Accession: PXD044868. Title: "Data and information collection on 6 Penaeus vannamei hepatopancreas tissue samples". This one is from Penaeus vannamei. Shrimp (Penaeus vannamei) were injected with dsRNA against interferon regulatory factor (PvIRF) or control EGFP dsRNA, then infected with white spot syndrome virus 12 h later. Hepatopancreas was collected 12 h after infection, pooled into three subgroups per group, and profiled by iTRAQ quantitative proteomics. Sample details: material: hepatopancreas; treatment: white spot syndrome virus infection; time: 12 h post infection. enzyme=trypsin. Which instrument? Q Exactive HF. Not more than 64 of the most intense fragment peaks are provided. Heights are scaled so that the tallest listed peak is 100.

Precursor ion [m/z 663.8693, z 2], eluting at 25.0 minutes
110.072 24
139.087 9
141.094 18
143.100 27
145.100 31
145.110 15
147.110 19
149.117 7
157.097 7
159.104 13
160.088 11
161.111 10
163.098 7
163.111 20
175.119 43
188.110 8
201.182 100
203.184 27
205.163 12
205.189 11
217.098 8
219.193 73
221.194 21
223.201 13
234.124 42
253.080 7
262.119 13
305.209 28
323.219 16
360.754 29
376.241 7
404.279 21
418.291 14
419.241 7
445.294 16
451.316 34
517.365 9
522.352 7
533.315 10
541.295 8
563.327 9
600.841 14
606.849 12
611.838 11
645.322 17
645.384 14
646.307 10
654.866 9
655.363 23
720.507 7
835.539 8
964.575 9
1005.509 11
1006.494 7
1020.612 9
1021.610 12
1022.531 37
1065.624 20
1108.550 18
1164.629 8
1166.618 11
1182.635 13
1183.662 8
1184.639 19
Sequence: NFTEDK(itraq8)LR
Confidence in the match: fairly high
Mods: an iTRAQ 8-plex tag on K6 | Formula: C51[13C]7H95N16[15N]O18 | Calculated mass: 1325.7246 Da | Mass error: -0.4 ppm | Share of listed intensity explained: 18% | From protein: Transgelin (C7M84_003918, A0A423TLY4) | Position in protein: 187-194
Peak identities:
175.119: y1
720.507: y3
835.539: y4
964.575: y5
1065.624: y6
533.315: y6²⁺
606.849: y7²⁺
262.119: b2
234.124: a2
654.866: prec-H2O²⁺
655.363: prec-NH3²⁺